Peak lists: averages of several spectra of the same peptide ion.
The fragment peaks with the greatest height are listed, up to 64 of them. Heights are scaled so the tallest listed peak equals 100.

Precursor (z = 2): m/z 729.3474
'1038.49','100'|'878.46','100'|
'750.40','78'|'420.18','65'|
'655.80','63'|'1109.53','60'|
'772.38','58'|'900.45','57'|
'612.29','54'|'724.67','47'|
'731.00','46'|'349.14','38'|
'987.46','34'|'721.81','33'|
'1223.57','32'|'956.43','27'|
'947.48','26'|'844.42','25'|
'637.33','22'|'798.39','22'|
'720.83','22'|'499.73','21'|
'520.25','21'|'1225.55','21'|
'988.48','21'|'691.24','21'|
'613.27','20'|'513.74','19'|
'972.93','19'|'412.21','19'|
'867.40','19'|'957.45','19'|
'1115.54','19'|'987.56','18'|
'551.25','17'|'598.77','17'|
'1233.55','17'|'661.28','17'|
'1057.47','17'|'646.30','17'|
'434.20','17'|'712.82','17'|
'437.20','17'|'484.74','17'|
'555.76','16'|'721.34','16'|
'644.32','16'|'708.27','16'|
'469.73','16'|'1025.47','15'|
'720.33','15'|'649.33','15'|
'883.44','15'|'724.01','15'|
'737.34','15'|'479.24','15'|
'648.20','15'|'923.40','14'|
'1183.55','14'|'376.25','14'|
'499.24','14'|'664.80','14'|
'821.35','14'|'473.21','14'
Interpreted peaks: 376.25 y3 +TKK, 637.33 y5 +C[Carbamidomethyl]T, 750.40 y6 +I, 878.46 y8 +GA, 1038.49 y9 +C[Carbamidomethyl], 1109.53 y10 +A, 1223.57 y11 +N, 612.29 y11^2, 655.80 y12^2 +S, 349.14 b3 +FSN, 420.18 b4 +A, 708.27 b7 +C[Carbamidomethyl]GA, 821.35 b8 +I, 691.24 b7-NH3, 720.33 parent-H2O^2, 720.83 parent-NH3^2
Best hit: FSNAC[Carbamidomethyl]GAIC[Carbamidomethyl]TTKK
Chance of being right: 99%
Competing matches: none close
Mods: carbamidomethylation on C5 and carbamidomethylation on C9 | Chemical formula: C60H100N18O20S2 | Monoisotopic mass: 1456.6803 Da | Share of listed intensity explained: 41% | Backbone bonds with an ion: 8 of 12 | Species: Zea mays

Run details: The sample analysed here came from Zea mays. The peptide ions were fragmented by CID.